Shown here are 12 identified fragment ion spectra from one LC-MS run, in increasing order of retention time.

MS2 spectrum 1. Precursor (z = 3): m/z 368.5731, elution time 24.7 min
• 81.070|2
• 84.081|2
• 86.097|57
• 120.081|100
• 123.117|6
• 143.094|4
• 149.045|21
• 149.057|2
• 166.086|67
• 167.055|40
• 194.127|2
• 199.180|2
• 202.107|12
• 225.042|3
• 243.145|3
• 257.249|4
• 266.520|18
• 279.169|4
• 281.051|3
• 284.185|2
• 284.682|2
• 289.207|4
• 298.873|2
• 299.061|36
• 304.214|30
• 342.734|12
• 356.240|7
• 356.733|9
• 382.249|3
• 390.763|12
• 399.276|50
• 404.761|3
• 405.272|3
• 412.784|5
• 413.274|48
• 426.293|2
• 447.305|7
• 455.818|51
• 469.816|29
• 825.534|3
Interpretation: RTRKGILLF (probable)
Calculated mass: 1102.6975 Da | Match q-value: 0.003 | Taxon: Homo sapiens | Precursor neutral mass: 1102.697 Da | Residues whose order the peaks leave open: R1-I6
Ions assigned:
• 81.070|2 "none"
• 84.081|2 "imm. K-17"
• 86.097|57 "imm. L/I"
• 120.081|100 "imm. F"
• 123.117|6 "none"
• 143.094|4 "none"
• 149.045|21 "none"
• 149.057|2 "none"
• 166.086|67 "y1"
• 167.055|40 "none"
• 194.127|2 "none"
• 199.180|2 "none"
• 202.107|12 "none"
• 225.042|3 "none"
• 243.145|3 "none"
• 257.249|4 "none"
• 266.520|18 "none"
• 279.169|4 "y2"
• 281.051|3 "none"
• 284.185|2 "none"
• 284.682|2 "none"
• 289.207|4 "none"
• 298.873|2 "none"
• 299.061|36 "none"
• 304.214|30 "none"
• 342.734|12 "none"
• 356.240|7 "none"
• 356.733|9 "b6^2"
• 382.249|3 "none"
• 390.763|12 "none"
• 399.276|50 "none"
• 404.761|3 "b7-17^2"
• 405.272|3 "none"
• 412.784|5 "none"
• 413.274|48 "b7^2"
• 426.293|2 "none"
• 447.305|7 "none"
• 455.818|51 "none"
• 469.816|29 "b8^2"
• 825.534|3 "b7"

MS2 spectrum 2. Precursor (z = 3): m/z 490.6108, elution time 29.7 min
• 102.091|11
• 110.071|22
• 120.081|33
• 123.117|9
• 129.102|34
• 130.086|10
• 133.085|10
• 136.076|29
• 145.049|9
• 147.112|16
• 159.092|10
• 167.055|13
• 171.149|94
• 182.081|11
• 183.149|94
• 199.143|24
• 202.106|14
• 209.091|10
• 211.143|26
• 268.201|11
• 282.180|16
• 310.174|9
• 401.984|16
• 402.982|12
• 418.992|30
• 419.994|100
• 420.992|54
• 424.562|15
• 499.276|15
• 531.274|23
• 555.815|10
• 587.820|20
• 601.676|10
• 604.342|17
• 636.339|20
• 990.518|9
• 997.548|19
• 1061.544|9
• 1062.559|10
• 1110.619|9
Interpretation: VVPLATYM(ox)RIYK (confident)
Calculated mass: 1468.8112 Da | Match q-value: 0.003 | Taxon: Homo sapiens | Precursor neutral mass: 1468.811 Da | Residues whose order the peaks leave open: T6-I10
Ions assigned:
• 102.091|11 "none"
• 110.071|22 "none"
• 120.081|33 "none"
• 123.117|9 "none"
• 129.102|34 "y1-18"
• 130.086|10 "y1-17"
• 133.085|10 "none"
• 136.076|29 "imm. Y"
• 145.049|9 "none"
• 147.112|16 "y1"
• 159.092|10 "none"
• 167.055|13 "none"
• 171.149|94 "a2"
• 182.081|11 "none"
• 183.149|94 "none"
• 199.143|24 "b2"
• 202.106|14 "none"
• 209.091|10 "none"
• 211.143|26 "none"
• 268.201|11 "a3"
• 282.180|16 "int(PLA)"
• 310.174|9 "y2"
• 401.984|16 "none"
• 402.982|12 "none"
• 418.992|30 "none"
• 419.994|100 "none"
• 420.992|54 "none"
• 424.562|15 "y10^3"
• 499.276|15 "y8-64^2"
• 531.274|23 "y8^2"
• 555.815|10 "y9-64^2"
• 587.820|20 "y9^2"
• 601.676|10 "none"
• 604.342|17 "y10-64^2"
• 636.339|20 "y10^2"
• 990.518|9 "y7"
• 997.548|19 "y8-64"
• 1061.544|9 "y8"
• 1062.559|10 "none"
• 1110.619|9 "y9-64"

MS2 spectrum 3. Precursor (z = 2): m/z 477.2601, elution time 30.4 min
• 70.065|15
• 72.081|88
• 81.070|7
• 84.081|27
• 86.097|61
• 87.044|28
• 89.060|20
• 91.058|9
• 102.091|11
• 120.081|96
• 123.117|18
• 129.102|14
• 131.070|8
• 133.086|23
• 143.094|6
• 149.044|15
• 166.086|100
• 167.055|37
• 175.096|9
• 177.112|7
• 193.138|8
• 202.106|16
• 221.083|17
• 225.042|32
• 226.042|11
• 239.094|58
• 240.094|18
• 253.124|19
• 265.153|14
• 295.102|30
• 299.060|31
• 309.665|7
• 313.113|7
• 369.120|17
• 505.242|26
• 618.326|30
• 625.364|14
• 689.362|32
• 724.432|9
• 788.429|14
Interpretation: KSAAM(ox)LAVF (confident)
Calculated mass: 952.5052 Da | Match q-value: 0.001 | Taxon: Homo sapiens | Precursor neutral mass: 952.506 Da | Residues whose order the peaks leave open: K1-M5
Ions assigned:
• 70.065|15 "none"
• 72.081|88 "imm. V"
• 81.070|7 "none"
• 84.081|27 "imm. K-17"
• 86.097|61 "imm. L/I"
• 87.044|28 "none"
• 89.060|20 "none"
• 91.058|9 "none"
• 102.091|11 "none"
• 120.081|96 "imm. F"
• 123.117|18 "none"
• 129.102|14 "none"
• 131.070|8 "none"
• 133.086|23 "none"
• 143.094|6 "none"
• 149.044|15 "none"
• 166.086|100 "y1"
• 167.055|37 "none"
• 175.096|9 "none"
• 177.112|7 "none"
• 193.138|8 "none"
• 202.106|16 "none"
• 221.083|17 "none"
• 225.042|32 "none"
• 226.042|11 "none"
• 239.094|58 "none"
• 240.094|18 "none"
• 253.124|19 "b5^2"
• 265.153|14 "y2"
• 295.102|30 "none"
• 299.060|31 "none"
• 309.665|7 "b6^2"
• 313.113|7 "none"
• 369.120|17 "none"
• 505.242|26 "b5"
• 618.326|30 "b6"
• 625.364|14 "b7-64"
• 689.362|32 "b7"
• 724.432|9 "b8-64"
• 788.429|14 "b8"

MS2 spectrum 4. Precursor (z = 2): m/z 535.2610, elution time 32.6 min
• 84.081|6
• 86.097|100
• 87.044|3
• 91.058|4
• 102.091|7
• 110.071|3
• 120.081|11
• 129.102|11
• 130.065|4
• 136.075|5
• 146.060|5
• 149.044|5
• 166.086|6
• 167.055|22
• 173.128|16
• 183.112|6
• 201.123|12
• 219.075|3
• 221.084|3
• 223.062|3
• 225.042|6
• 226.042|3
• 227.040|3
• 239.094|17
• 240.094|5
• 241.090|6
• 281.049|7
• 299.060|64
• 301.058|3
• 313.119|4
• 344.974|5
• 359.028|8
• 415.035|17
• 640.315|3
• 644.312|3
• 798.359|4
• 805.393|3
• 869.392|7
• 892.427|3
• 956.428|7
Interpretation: ISAGKNWM(ox)F (confident)
Calculated mass: 1068.5063 Da | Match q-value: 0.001 | Taxon: Homo sapiens | Precursor neutral mass: 1068.507 Da | Residues whose order the peaks leave open: G4-W7
Ions assigned:
• 84.081|6 "imm. K-17"
• 86.097|100 "imm. L/I"
• 87.044|3 "none"
• 91.058|4 "none"
• 102.091|7 "none"
• 110.071|3 "none"
• 120.081|11 "imm. F"
• 129.102|11 "none"
• 130.065|4 "none"
• 136.075|5 "none"
• 146.060|5 "none"
• 149.044|5 "none"
• 166.086|6 "y1"
• 167.055|22 "none"
• 173.128|16 "a2"
• 183.112|6 "b2-18"
• 201.123|12 "b2"
• 219.075|3 "none"
• 221.084|3 "none"
• 223.062|3 "none"
• 225.042|6 "none"
• 226.042|3 "none"
• 227.040|3 "none"
• 239.094|17 "none"
• 240.094|5 "none"
• 241.090|6 "none"
• 281.049|7 "none"
• 299.060|64 "none"
• 301.058|3 "none"
• 313.119|4 "y2"
• 344.974|5 "none"
• 359.028|8 "none"
• 415.035|17 "none"
• 640.315|3 "none"
• 644.312|3 "none"
• 798.359|4 "y6"
• 805.393|3 "y7-64"
• 869.392|7 "y7"
• 892.427|3 "y8-64"
• 956.428|7 "y8"

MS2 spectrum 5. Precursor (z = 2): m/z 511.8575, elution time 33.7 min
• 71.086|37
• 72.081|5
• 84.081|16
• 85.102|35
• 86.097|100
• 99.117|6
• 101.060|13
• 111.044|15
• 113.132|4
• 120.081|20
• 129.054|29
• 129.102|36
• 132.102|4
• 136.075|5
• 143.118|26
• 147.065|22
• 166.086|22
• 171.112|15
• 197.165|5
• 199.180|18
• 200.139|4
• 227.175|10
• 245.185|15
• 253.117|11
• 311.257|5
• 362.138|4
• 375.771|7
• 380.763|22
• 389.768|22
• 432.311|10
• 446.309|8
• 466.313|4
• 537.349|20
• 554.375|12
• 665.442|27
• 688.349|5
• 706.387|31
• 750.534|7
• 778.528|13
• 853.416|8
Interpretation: RVPIAKILL (confident)
Calculated mass: 1021.7012 Da | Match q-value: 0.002 | Taxon: Homo sapiens | Precursor neutral mass: 1021.700 Da | Residues whose order the peaks leave open: R1-I4
Ions assigned:
• 71.086|37 "none"
• 72.081|5 "imm. V"
• 84.081|16 "imm. K-17"
• 85.102|35 "none"
• 86.097|100 "imm. L/I"
• 99.117|6 "none"
• 101.060|13 "none"
• 111.044|15 "none"
• 113.132|4 "none"
• 120.081|20 "none"
• 129.054|29 "none"
• 129.102|36 "none"
• 132.102|4 "y1"
• 136.075|5 "none"
• 143.118|26 "none"
• 147.065|22 "none"
• 166.086|22 "none"
• 171.112|15 "none"
• 197.165|5 "none"
• 199.180|18 "none"
• 200.139|4 "none"
• 227.175|10 "y2-18"
• 245.185|15 "y2"
• 253.117|11 "none"
• 311.257|5 "none"
• 362.138|4 "none"
• 375.771|7 "none"
• 380.763|22 "b7-18^2"
• 389.768|22 "b7^2"
• 432.311|10 "none"
• 446.309|8 "b8^2"
• 466.313|4 "b4"
• 537.349|20 "b5"
• 554.375|12 "none"
• 665.442|27 "b6"
• 688.349|5 "none"
• 706.387|31 "none"
• 750.534|7 "a7"
• 778.528|13 "b7"
• 853.416|8 "none"

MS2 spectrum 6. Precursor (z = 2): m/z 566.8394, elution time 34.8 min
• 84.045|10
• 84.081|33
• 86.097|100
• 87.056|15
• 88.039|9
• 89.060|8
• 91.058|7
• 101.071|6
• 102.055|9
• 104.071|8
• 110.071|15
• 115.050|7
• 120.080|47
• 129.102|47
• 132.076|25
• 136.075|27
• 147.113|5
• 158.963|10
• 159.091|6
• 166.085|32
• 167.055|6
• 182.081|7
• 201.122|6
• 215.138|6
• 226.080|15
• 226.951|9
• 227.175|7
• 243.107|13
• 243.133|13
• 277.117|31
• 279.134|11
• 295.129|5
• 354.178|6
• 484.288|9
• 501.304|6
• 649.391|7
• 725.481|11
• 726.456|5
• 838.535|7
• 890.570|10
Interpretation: NQKLKILEF (confident)
Calculated mass: 1131.6652 Da | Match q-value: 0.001 | Taxon: Homo sapiens | Precursor neutral mass: 1131.664 Da | Residues whose order the peaks leave open: N1-Q2, K3-L4, K5-L7
Ions assigned:
• 84.045|10 "imm. E-18"
• 84.081|33 "imm. K-17"
• 86.097|100 "imm. L/I"
• 87.056|15 "a1"
• 88.039|9 "none"
• 89.060|8 "none"
• 91.058|7 "none"
• 101.071|6 "imm. Q"
• 102.055|9 "imm. E"
• 104.071|8 "none"
• 110.071|15 "none"
• 115.050|7 "none"
• 120.080|47 "imm. F"
• 129.102|47 "none"
• 132.076|25 "none"
• 136.075|27 "none"
• 147.113|5 "none"
• 158.963|10 "none"
• 159.091|6 "none"
• 166.085|32 "y1"
• 167.055|6 "none"
• 182.081|7 "none"
• 201.122|6 "none"
• 215.138|6 "int(LE-28)"
• 226.080|15 "b2-17"
• 226.951|9 "none"
• 227.175|7 "int(IL)"
• 243.107|13 "b2"
• 243.133|13 "int(LE)"
• 277.117|31 "y2-18"
• 279.134|11 "none"
• 295.129|5 "y2"
• 354.178|6 "b3-17"
• 484.288|9 "b4"
• 501.304|6 "y8-17^2"
• 649.391|7 "y5"
• 725.481|11 "none"
• 726.456|5 "none"
• 838.535|7 "none"
• 890.570|10 "y7"

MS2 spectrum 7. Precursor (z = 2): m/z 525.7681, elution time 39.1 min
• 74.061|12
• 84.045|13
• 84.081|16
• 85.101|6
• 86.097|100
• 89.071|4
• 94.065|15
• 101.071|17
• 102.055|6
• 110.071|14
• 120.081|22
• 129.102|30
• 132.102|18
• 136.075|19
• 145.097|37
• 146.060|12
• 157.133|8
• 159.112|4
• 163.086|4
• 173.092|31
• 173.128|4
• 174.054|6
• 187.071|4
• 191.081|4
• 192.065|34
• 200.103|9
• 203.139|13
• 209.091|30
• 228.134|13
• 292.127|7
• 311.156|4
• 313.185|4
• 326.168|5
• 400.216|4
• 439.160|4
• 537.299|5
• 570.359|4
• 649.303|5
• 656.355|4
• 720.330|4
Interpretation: YQM(ox)PLAQAL (probable)
Calculated mass: 1049.5216 Da | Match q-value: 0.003 | Taxon: Homo sapiens | Precursor neutral mass: 1049.522 Da | Residues whose order the peaks leave open: Y1-Q2, P4-L5
Ions assigned:
• 74.061|12 "none"
• 84.045|13 "imm. Q-17"
• 84.081|16 "none"
• 85.101|6 "none"
• 86.097|100 "imm. L/I"
• 89.071|4 "none"
• 94.065|15 "none"
• 101.071|17 "imm. Q"
• 102.055|6 "none"
• 110.071|14 "none"
• 120.081|22 "none"
• 129.102|30 "none"
• 132.102|18 "y1"
• 136.075|19 "imm. Y"
• 145.097|37 "none"
• 146.060|12 "none"
• 157.133|8 "none"
• 159.112|4 "none"
• 163.086|4 "none"
• 173.092|31 "none"
• 173.128|4 "none"
• 174.054|6 "none"
• 187.071|4 "none"
• 191.081|4 "none"
• 192.065|34 "none"
• 200.103|9 "none"
• 203.139|13 "y2"
• 209.091|30 "none"
• 228.134|13 "none"
• 292.127|7 "b2"
• 311.156|4 "none"
• 313.185|4 "y3-18"
• 326.168|5 "none"
• 400.216|4 "none"
• 439.160|4 "b3"
• 537.299|5 "none"
• 570.359|4 "none"
• 649.303|5 "b5"
• 656.355|4 "none"
• 720.330|4 "b6"

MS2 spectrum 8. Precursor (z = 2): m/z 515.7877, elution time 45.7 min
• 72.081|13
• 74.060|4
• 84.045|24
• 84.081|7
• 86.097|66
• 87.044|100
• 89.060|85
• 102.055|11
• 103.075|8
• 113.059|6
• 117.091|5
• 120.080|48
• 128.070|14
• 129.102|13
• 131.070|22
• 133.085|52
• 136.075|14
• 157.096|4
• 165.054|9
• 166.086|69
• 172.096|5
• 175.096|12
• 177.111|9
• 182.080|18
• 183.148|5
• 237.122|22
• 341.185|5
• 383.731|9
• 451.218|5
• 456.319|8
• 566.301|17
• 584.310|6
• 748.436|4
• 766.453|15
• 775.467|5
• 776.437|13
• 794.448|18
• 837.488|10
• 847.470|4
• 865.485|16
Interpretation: EQRIGPLAF (confident)
Calculated mass: 1029.5607 Da | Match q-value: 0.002 | Taxon: Homo sapiens | Precursor neutral mass: 1029.561 Da | Residues whose order the peaks leave open: E1-G5
Ions assigned:
• 72.081|13 "none"
• 74.060|4 "none"
• 84.045|24 "imm. E-18"
• 84.081|7 "none"
• 86.097|66 "imm. L/I"
• 87.044|100 "none"
• 89.060|85 "none"
• 102.055|11 "a1"
• 103.075|8 "none"
• 113.059|6 "none"
• 117.091|5 "none"
• 120.080|48 "imm. F"
• 128.070|14 "none"
• 129.102|13 "none"
• 131.070|22 "none"
• 133.085|52 "none"
• 136.075|14 "none"
• 157.096|4 "none"
• 165.054|9 "none"
• 166.086|69 "y1"
• 172.096|5 "none"
• 175.096|12 "none"
• 177.111|9 "none"
• 182.080|18 "none"
• 183.148|5 "none"
• 237.122|22 "y2"
• 341.185|5 "b6^2"
• 383.731|9 "none"
• 451.218|5 "none"
• 456.319|8 "none"
• 566.301|17 "b5-18"
• 584.310|6 "b5"
• 748.436|4 "none"
• 766.453|15 "a7"
• 775.467|5 "none"
• 776.437|13 "b7-18"
• 794.448|18 "b7"
• 837.488|10 "a8"
• 847.470|4 "b8-18"
• 865.485|16 "b8"

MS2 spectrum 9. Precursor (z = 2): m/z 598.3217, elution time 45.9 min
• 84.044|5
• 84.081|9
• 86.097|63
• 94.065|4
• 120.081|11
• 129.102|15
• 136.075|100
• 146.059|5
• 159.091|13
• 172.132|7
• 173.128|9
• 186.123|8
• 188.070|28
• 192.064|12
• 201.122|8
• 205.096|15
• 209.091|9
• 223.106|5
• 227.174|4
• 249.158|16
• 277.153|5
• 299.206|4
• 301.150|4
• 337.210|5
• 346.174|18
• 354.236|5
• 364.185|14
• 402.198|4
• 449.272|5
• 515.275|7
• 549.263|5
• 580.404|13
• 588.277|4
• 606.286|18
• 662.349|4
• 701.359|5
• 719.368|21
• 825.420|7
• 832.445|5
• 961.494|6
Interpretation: LSYIIGKDTW (probable); alternatively ISYIIGKDTW (unlikely)
Mass alone cannot separate the I and L versions.
Calculated mass: 1194.6285 Da | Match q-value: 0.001 | Precursor neutral mass: 1194.629 Da | Residues whose order the peaks leave open: L1-S2, K7-T9
Ions assigned for the first candidate:
• 84.044|5 "none"
• 84.081|9 "imm. K-17"
• 86.097|63 "imm. L/I"
• 94.065|4 "none"
• 120.081|11 "none"
• 129.102|15 "none"
• 136.075|100 "imm. Y"
• 146.059|5 "none"
• 159.091|13 "imm. W"
• 172.132|7 "none"
• 173.128|9 "a2"
• 186.123|8 "int(GK)"
• 188.070|28 "none"
• 192.064|12 "none"
• 201.122|8 "b2"
• 205.096|15 "y1"
• 209.091|9 "none"
• 223.106|5 "none"
• 227.174|4 "int(II)"
• 249.158|16 "int(YI-28)"
• 277.153|5 "int(YI)"
• 299.206|4 "int(IGK)"
• 301.150|4 "int(GKD)"
• 337.210|5 "none"
• 346.174|18 "b3-18"
• 354.236|5 "none"
• 364.185|14 "b3"
• 402.198|4 "int(GKDT)"
• 449.272|5 "none"
• 515.275|7 "none"
• 549.263|5 "y4"
• 580.404|13 "none"
• 588.277|4 "y5-18"
• 606.286|18 "y5"
• 662.349|4 "none"
• 701.359|5 "y6-18"
• 719.368|21 "y6"
• 825.420|7 "none"
• 832.445|5 "y7"
• 961.494|6 "none"

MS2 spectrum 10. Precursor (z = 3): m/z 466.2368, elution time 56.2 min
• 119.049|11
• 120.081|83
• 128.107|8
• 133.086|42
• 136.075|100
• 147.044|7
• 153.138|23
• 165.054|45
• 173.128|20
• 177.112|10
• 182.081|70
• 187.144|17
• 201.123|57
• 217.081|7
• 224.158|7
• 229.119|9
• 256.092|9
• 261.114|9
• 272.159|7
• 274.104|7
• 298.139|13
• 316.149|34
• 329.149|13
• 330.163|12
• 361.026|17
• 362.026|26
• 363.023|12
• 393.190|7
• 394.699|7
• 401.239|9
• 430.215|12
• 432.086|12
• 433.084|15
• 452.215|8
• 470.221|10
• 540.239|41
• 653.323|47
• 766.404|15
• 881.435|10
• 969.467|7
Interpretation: VTDISDLIRDSY (confident)
Calculated mass: 1395.6882 Da | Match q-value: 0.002 | Taxon: Homo sapiens | Precursor neutral mass: 1395.689 Da | Residues whose order the peaks leave open: V1-T2, I4-S5, R9-S11
Ions assigned:
• 119.049|11 "none"
• 120.081|83 "none"
• 128.107|8 "none"
• 133.086|42 "none"
• 136.075|100 "imm. Y"
• 147.044|7 "none"
• 153.138|23 "none"
• 165.054|45 "none"
• 173.128|20 "a2"
• 177.112|10 "none"
• 182.081|70 "y1"
• 187.144|17 "none"
• 201.123|57 "b2"
• 217.081|7 "int(TD)"
• 224.158|7 "none"
• 229.119|9 "int(DI)"
• 256.092|9 "none"
• 261.114|9 "none"
• 272.159|7 "none"
• 274.104|7 "none"
• 298.139|13 "b3-18"
• 316.149|34 "b3"
• 329.149|13 "none"
• 330.163|12 "int(TDI)"
• 361.026|17 "none"
• 362.026|26 "none"
• 363.023|12 "none"
• 393.190|7 "none"
• 394.699|7 "none"
• 401.239|9 "none"
• 430.215|12 "none"
• 432.086|12 "none"
• 433.084|15 "none"
• 452.215|8 "none"
• 470.221|10 "none"
• 540.239|41 "y4"
• 653.323|47 "y5"
• 766.404|15 "y6"
• 881.435|10 "y7"
• 969.467|7 "none"

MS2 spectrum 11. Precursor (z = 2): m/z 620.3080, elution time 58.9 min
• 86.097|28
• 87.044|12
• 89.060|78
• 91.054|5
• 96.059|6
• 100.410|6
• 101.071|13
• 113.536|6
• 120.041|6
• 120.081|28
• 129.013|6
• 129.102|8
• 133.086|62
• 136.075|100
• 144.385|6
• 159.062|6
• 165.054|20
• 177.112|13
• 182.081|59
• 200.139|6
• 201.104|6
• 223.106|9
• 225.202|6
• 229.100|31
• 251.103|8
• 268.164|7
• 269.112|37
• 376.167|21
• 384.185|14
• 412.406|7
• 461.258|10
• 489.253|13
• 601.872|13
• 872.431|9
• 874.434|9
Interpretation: PMFLPSAQVSY (confident)
Calculated mass: 1238.6005 Da | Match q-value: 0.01 | Taxon: Homo sapiens | Precursor neutral mass: 1238.601 Da | Residues whose order the peaks leave open: P1-M2, P5-Q8
Ions assigned:
• 86.097|28 "imm. L/I"
• 87.044|12 "none"
• 89.060|78 "none"
• 91.054|5 "none"
• 96.059|6 "none"
• 100.410|6 "none"
• 101.071|13 "imm. Q"
• 113.536|6 "none"
• 120.041|6 "none"
• 120.081|28 "imm. F"
• 129.013|6 "none"
• 129.102|8 "none"
• 133.086|62 "none"
• 136.075|100 "imm. Y"
• 144.385|6 "none"
• 159.062|6 "none"
• 165.054|20 "none"
• 177.112|13 "none"
• 182.081|59 "y1"
• 200.139|6 "none"
• 201.104|6 "a2"
• 223.106|9 "none"
• 225.202|6 "none"
• 229.100|31 "b2"
• 251.103|8 "y2-18"
• 268.164|7 "none"
• 269.112|37 "y2"
• 376.167|21 "b3"
• 384.185|14 "int(PSAQ)"
• 412.406|7 "none"
• 461.258|10 "a4"
• 489.253|13 "b4"
• 601.872|13 "none"
• 872.431|9 "b8"
• 874.434|9 "none"

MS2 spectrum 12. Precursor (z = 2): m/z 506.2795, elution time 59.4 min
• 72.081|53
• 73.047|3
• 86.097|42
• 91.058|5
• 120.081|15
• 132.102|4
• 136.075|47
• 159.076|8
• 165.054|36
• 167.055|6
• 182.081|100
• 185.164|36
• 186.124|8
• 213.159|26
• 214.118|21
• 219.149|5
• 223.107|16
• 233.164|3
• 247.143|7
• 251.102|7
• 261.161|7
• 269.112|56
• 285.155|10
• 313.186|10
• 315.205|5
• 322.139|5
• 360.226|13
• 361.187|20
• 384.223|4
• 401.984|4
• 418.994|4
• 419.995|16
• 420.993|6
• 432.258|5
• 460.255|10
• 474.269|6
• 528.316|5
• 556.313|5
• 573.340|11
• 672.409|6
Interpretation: VLFVNVASY (confident)
Calculated mass: 1010.5437 Da | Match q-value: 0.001 | Taxon: Homo sapiens | Precursor neutral mass: 1010.544 Da | Residues whose order the peaks leave open: V1-L2, V4-N5
Ions assigned:
• 72.081|53 "imm. V"
• 73.047|3 "none"
• 86.097|42 "imm. L/I"
• 91.058|5 "none"
• 120.081|15 "imm. F"
• 132.102|4 "none"
• 136.075|47 "imm. Y"
• 159.076|8 "int(AS)"
• 165.054|36 "none"
• 167.055|6 "none"
• 182.081|100 "y1"
• 185.164|36 "a2"
• 186.124|8 "int(VN-28)"
• 213.159|26 "b2"
• 214.118|21 "int(VN)"
• 219.149|5 "int(FV-28)"
• 223.107|16 "none"
• 233.164|3 "int(LF-28)"
• 247.143|7 "int(FV)"
• 251.102|7 "y2-18"
• 261.161|7 "int(LF)"
• 269.112|56 "y2"
• 285.155|10 "int(NVA)"
• 313.186|10 "int(VNV)"
• 315.205|5 "none"
• 322.139|5 "y3-18"
• 360.226|13 "b3"
• 361.187|20 "int(FVN)"
• 384.223|4 "int(VNVA)"
• 401.984|4 "none"
• 418.994|4 "none"
• 419.995|16 "none"
• 420.993|6 "none"
• 432.258|5 "none"
• 460.255|10 "int(FVNV)"
• 474.269|6 "int(LFVN)"
• 528.316|5 "none"
• 556.313|5 "b5-17"
• 573.340|11 "b5"
• 672.409|6 "b6"

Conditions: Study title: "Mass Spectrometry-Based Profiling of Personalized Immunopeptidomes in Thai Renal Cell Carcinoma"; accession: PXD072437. Sample source (organism): Homo sapiens. Experimental condition: material: kidney tumour tissue; clinical group: renal cell carcinoma; extract: HLA class I immunopeptides (W6/32 immunoprecipitation); fraction: 6. The peptides under study were measured in the absence of a protease digestion step. Spectra from Q Exactive HF.